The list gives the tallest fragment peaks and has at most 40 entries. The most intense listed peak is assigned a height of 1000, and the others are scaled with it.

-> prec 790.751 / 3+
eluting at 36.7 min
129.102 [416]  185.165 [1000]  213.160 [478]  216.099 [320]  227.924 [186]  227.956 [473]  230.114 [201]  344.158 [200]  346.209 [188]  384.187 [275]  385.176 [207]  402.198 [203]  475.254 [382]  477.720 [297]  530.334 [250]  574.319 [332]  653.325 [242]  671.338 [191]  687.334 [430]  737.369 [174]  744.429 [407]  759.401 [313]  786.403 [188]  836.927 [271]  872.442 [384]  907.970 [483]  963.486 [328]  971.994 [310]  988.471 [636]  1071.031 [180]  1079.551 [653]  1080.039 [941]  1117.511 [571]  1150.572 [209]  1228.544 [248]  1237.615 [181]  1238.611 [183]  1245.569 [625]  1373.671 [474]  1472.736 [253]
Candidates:
1) VLSQQAATVVKQEGGDNDLIER	firm
PTMs: none; Formula: C99H168N30O37; Intensity explained: 60%; Protein match: Adenylosuccinate lyase (Adsl, A0AAX6QXD8); Residues: 425-446; Taxon: Heterocephalus glaber; Measured neutral mass: 2369.231 Da; Order not shown by the fragments: V1-L2, S3-Q4, G14-D16, N17-D18, L19-R22
Labelled peaks:
129.102 [416][?]  185.165 [1000][a2]  213.160 [478][b2]  216.099 [320][SQ internal]  227.924 [186][?]  227.956 [473][?]  230.114 [201][?]  344.158 [200][SQQ internal]  346.209 [188][?]  384.187 [275][?]  385.176 [207][?]  402.198 [203][?]  475.254 [382][?]  477.720 [297][?]  530.334 [250][y4]  574.319 [332][?]  653.325 [242][?]  671.338 [191][?]  687.334 [430][y12²⁺]  737.369 [174][?]  744.429 [407][?]  759.401 [313][y6]  786.403 [188][y14²⁺]  836.927 [271][y15²⁺]  872.442 [384][y16²⁺]  907.970 [483][y17²⁺]  963.486 [328][y18-NH3²⁺]  971.994 [310][y18²⁺]  988.471 [636][y9]  1071.031 [180][y20-NH3²⁺]  1079.551 [653][y20²⁺]  1080.039 [941][?]  1117.511 [571][y10]  1150.572 [209][?]  1228.544 [248][y11-NH3]  1237.615 [181][?]  1238.611 [183][?]  1245.569 [625][y11]  1373.671 [474][y12]  1472.736 [253][y13]
Likely interfering peptide: QTTAPATMSTAASGTTM[Oxidation]GLVEQAK (3+, m/z 790.38): b2 = 230.114 | y3 = 346.209 | b4 = 402.198 | y4 = 475.254 | y5 = 574.319 | b7 = 671.338 | y7 = 744.429 | y11 = 1150.572 | y12 = 1237.615

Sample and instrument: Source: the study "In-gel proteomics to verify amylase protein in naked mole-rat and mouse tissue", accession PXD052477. The study covers Mus musculus and Heterocephalus glaber. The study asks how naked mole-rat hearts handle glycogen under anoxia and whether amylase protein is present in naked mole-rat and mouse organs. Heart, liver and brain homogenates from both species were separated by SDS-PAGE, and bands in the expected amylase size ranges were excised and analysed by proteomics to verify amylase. Experimental condition: extract: in-gel tryptic digest. Cleaved with trypsin. Spectra were recorded on Orbitrap Exploris 480 using HCD fragmentation.